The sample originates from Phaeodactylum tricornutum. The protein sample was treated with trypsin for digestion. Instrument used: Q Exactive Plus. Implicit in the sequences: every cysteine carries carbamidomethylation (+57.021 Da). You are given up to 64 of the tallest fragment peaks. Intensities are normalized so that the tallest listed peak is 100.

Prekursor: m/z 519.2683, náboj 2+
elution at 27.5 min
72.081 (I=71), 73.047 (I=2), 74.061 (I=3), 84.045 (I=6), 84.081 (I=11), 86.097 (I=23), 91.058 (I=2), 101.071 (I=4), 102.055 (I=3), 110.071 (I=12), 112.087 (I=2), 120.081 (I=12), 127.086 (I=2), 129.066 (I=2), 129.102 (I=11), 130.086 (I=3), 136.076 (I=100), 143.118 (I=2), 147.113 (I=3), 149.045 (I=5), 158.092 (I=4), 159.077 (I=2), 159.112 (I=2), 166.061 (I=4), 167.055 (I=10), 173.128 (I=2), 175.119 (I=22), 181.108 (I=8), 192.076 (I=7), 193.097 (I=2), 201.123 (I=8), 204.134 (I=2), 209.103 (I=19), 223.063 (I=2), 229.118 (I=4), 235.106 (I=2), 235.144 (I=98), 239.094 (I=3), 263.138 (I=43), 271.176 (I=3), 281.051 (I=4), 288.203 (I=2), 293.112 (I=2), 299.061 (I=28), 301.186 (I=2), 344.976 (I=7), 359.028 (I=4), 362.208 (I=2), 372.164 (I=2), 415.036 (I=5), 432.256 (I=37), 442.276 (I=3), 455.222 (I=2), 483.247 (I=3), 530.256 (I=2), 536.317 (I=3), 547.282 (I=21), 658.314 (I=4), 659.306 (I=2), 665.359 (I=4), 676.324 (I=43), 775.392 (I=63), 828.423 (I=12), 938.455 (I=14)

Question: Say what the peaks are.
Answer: y1+ +R (175.119) | y2+ +L (288.203) | y4+ +GS (432.256) | y5+ +D (547.282) | y6+ +E (676.324) | y7+ +V (775.392) | y8+ +Y (938.455) | b2+ +VY (263.138) | b3+ +V (362.208) | y1-NH3+ (158.092) | y2-NH3+ (271.176) | y5-NH3+ (530.256) | y6-H2O+ (658.314) | a2+ (235.144) | int. SL-CO (173.128) | int. SL (201.123) | int. VE (229.118) | Imm-V (72.081) | Imm-E-H2O (84.045) | Imm-L/I (86.097) | Imm-E (102.055) | Imm-R-NH3 (112.087) | Imm-Y (136.076)

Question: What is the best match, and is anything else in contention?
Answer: VYVEDGSLR
Posterior probability: 0.99
Also possible: none